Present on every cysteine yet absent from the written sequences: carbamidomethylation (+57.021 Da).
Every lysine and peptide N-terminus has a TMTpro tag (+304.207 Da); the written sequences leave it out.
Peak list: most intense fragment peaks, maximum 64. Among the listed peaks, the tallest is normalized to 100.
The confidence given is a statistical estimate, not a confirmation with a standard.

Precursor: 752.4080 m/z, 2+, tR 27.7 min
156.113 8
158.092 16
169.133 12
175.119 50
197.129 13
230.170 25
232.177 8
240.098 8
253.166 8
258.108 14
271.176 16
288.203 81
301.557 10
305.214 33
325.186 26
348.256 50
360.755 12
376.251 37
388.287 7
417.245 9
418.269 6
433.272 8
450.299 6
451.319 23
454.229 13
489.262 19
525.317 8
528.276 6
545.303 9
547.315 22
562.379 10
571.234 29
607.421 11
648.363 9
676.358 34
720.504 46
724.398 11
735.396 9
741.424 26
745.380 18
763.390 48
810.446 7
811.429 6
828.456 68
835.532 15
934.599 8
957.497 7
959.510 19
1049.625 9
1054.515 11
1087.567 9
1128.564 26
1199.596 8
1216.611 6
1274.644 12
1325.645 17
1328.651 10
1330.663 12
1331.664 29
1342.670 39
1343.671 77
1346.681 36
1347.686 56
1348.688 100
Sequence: AGNESPVQELR
Confidence: very high, 99%
Calculated mass: 1502.8014 Da | Mass error: +0.1 ppm | Share of listed intensity explained: 53% | Cleavages seen: 9 of 10 | Taxon: Rattus norvegicus | Stretches of unproven order: P6-V7
Assigned peaks: y1 = 175.119, y2 = 288.203, y3 = 417.245, y4 = 545.303, y6 = 741.424, y7 = 828.456, y8 = 957.497, y10 = 1128.564, b1 = 376.251, b2 = 433.272, b3 = 547.315, b4 = 676.358, b5 = 763.390, b7 = 959.510, b8 = 1087.567, b9 = 1216.611, y1-NH3 = 158.092, y2-NH3 = 271.176, y4-NH3 = 528.276, y6-NH3 = 724.398, y7-H2O = 810.446, y7-NH3 = 811.429, y9-NH3 = 1054.515, b5-H2O = 745.380, b9-NH3 = 1199.596, a1 = 348.256, a4 = 648.363, a5 = 735.396, int. PV-CO = 169.133, int. PV = 197.129, int. QE-H2O = 240.098, int. QE = 258.108, int. PVQ = 325.186, int. PVQE = 454.229, cleaved tag = 305.214

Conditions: Source species: Rattus norvegicus. Recorded for this sample: material: whole brain. The peptides result from digestion with trypsin. Data were collected with HCD fragmentation on Orbitrap Fusion.